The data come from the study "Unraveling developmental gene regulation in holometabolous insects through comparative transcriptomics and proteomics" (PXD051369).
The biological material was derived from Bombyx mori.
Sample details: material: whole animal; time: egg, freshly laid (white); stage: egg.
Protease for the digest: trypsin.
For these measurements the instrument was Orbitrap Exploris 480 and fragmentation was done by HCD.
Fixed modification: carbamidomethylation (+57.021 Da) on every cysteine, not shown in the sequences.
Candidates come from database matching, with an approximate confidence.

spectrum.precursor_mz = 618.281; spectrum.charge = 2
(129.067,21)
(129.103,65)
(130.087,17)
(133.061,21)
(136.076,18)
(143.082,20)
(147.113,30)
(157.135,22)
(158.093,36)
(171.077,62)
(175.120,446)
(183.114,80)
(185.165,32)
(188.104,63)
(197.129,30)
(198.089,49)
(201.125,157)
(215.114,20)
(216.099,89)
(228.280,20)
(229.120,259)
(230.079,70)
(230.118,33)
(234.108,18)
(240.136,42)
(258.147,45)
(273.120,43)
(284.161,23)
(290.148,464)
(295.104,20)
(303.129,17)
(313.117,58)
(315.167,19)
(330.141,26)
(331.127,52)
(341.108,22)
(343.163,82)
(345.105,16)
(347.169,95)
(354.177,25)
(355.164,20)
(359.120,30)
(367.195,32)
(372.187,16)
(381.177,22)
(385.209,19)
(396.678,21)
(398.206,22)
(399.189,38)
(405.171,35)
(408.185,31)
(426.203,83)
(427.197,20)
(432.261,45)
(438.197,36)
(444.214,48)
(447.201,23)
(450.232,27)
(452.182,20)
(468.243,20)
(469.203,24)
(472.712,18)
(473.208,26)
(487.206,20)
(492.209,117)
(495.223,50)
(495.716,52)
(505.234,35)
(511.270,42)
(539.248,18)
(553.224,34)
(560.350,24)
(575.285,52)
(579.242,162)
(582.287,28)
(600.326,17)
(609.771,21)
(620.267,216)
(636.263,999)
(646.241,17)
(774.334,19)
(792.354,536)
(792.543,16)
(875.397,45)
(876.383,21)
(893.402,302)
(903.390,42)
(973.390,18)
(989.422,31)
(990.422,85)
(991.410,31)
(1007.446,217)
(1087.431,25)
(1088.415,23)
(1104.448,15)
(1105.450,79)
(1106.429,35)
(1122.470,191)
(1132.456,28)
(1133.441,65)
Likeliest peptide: LDNTK[Formyl]GSSDDR
Match probability: 90%
Modifications: formylation on K5; Intensity explained: 72%; Order not fixed by the main ion series: none
Assignments: y1 at 175.120, y2 at 290.148, y3 at 405.171, y4 at 492.209, y5 at 579.242, y6 at 636.263, y7 at 792.354, y7^2+ at 396.678, y8 at 893.402, y8^2+ at 447.201, y9 at 1007.446, y10 at 1122.470, b2 at 229.120, b3 at 343.163, b4 at 444.214, y1-NH3 at 158.093, y2-NH3 at 273.120, y8-H2O at 875.397, y8-NH3 at 876.383, y8-H2O^2+ at 438.197, y9-NH3 at 990.422, y9-H2O^2+ at 495.223, y9-NH3^2+ at 495.716, y10-NH3 at 1105.450, y10-NH3^2+ at 553.224, b4-H2O at 426.203, b5-H2O at 582.287, a2 at 201.125, a3 at 315.167, parent-NH3^2+ at 609.771, NT-CO internal at 188.104, NT-H2O internal at 198.089, NT internal at 216.099, DN internal at 230.079, TK[Formyl]-H2O internal at 240.136, TK[Formyl] internal at 258.147, DNT-H2O internal at 313.117, DNT internal at 331.127